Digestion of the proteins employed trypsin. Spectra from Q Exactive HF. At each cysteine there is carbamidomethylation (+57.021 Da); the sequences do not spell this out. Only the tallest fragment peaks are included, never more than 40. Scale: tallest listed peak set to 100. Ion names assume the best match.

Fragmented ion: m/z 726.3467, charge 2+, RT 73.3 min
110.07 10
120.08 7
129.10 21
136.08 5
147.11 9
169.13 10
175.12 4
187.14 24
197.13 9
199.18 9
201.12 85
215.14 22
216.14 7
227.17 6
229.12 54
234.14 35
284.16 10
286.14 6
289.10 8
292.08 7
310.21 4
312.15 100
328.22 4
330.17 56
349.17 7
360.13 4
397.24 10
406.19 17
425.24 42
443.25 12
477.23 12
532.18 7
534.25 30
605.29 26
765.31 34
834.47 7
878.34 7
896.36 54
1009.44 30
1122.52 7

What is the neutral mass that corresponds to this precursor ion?
Taking the proton mass 1.00728 off the m/z and then multiplying by 2 gives 1450.679 Da.

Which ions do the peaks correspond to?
{"147.11": "y1 +K", "234.14": "y2 +S", "349.17": "y3 +D", "406.19": "y4 +G", "477.23": "y5 +A", "534.25": "y6 +G", "605.29": "y7 +A", "765.31": "y8 +C", "896.36": "y9 +M", "1009.44": "y10 +I", "1122.52": "y11 +L", "229.12": "b2 +DL", "330.17": "b3 +T", "443.25": "b4 +L", "129.10": "y1-H2O", "216.14": "y2-H2O", "878.34": "y9-H2O", "312.15": "b3-H2O", "425.24": "b4-H2O", "201.12": "a2", "187.14": "int. LT-CO", "197.13": "int. LT-H2O", "199.18": "int. LI-CO", "215.14": "int. LT", "227.17": "int. LI", "289.10": "int. CAG", "292.08": "int. MC", "310.21": "int. LTL-H2O", "328.22": "int. LTL", "360.13": "int. CAGA"}

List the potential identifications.
  DLTLIMCAGAGDSK - 0.99

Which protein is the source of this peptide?
Propionate CoA-transferase (SAMN04488557_2737, A0A1I7NQ60, Hyphomicrobium facile), residues 52 to 65; it is shared, with other genes numbering 1.